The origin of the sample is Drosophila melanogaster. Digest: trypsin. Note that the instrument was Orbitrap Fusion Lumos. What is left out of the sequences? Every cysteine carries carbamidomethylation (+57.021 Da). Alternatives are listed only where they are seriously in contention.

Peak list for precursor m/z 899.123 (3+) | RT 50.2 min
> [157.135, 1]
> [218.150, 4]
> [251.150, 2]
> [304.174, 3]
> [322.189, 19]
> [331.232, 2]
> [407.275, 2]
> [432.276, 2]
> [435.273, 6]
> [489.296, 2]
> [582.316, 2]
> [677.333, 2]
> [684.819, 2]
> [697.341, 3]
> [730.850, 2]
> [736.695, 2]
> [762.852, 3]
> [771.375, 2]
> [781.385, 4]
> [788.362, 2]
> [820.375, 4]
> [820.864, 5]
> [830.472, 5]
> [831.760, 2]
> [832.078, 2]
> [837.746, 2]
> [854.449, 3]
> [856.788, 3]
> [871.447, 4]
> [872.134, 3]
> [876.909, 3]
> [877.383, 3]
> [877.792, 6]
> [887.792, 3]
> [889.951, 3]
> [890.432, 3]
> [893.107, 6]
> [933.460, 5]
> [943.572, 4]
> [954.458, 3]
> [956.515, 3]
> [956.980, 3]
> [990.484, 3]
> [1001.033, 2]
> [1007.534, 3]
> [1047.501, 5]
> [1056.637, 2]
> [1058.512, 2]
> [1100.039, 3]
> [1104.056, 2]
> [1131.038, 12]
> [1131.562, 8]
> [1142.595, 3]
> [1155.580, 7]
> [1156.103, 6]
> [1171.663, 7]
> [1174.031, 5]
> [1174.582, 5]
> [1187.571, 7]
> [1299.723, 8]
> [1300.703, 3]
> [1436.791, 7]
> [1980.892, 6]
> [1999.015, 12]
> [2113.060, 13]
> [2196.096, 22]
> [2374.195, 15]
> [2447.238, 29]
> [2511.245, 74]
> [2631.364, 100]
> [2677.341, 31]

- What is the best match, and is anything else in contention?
  1) ALHIM[Oxidation]DSGIGM[Oxidation]THQDLINNLGTIAK - 99%

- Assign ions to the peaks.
  218.150 y2; 331.232 y3; 432.276 y4; 489.296 y5; 830.472 y8; 943.572 y9; 1056.637 y10; 1171.663 y11; 1299.723 y12; 1436.791 y13; 871.447 y16(2+); 956.515 y18(2+); 1999.015 y19; 1131.038 y21(2+); 2374.195 y22; 1187.571 y22(2+); 2511.245 y23; 837.746 y23(3+); 322.189 b3; 435.273 b4; 582.316 b5; 697.341 b6; 954.458 b9; 762.852 b14(2+); 820.375 b15(2+); 876.909 b16(2+); 933.460 b17(2+); 990.484 b18(2+); 1047.501 b19(2+); 2447.238 y23-CH4SO; 304.174 b3-H2O; 157.135 a2; 407.275 a4; 877.792 p-CH4SO(3+); 893.107 p-H2O(3+); 251.150 internal LH